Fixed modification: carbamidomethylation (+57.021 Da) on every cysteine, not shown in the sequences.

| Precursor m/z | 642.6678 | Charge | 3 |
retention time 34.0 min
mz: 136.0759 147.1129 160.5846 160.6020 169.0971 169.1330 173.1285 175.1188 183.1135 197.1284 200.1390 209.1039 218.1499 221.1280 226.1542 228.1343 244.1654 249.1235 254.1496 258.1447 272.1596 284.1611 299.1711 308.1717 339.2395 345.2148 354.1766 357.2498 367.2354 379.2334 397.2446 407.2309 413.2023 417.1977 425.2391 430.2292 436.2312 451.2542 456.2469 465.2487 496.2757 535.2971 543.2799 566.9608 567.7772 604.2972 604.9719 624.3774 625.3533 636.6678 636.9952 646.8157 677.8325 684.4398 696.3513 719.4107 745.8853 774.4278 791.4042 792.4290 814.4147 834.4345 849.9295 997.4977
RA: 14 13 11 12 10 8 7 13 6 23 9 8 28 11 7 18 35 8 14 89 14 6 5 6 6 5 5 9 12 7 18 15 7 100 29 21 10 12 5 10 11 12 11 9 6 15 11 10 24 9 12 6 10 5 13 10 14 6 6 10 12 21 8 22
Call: LNAHVVASHYDFLNTPK (99%)
Modifications: none | Elemental formula: C88H132N24O25 | Backbone bonds with an ion: 14 of 16 | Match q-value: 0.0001 | Protein's organism: Psylliodes chrysocephalus | Neutral mass: 1924.982 Da | Stretches of unproven order: A7-S8, L13-N14
Annotated peaks: 136.0759 (Imm-Y), 147.1129 (y1+), 200.1390 (a2+), 221.1280 (y4-H2O++), 226.1542 (y2-H2O+), 228.1343 (b2+), 244.1654 (y2+), 258.1447 (int. VAS), 299.1711 (b3+), 308.1717 (int. AHV), 345.2148 (y3+), 436.2312 (b4+), 456.2469 (b9-H2O++), 465.2487 (b9++), 535.2971 (b5+), 543.2799 (y14+++), 566.9608 (y15+++), 567.7772 (y9++), 604.2972 (b11++), 604.9719 (y16+++), 636.6678 (precursor-H2O+++), 636.9952 (precursor-NH3+++), 646.8157 (y11++), 677.8325 (b12++), 696.3513 (y12++), 719.4107 (y6+), 745.8853 (y13++), 774.4278 (b8-H2O+), 792.4290 (b8+), 814.4147 (y14++), 834.4345 (y7+), 849.9295 (y15++), 997.4977 (y8+)

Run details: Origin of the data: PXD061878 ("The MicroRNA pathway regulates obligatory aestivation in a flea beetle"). The sample is from Psylliodes chrysocephalus. Sample details: material: whole body, adult females (pool of 4). Digested with trypsin. The measurements used Q Exactive as the mass spectrometer and HCD for fragmentation.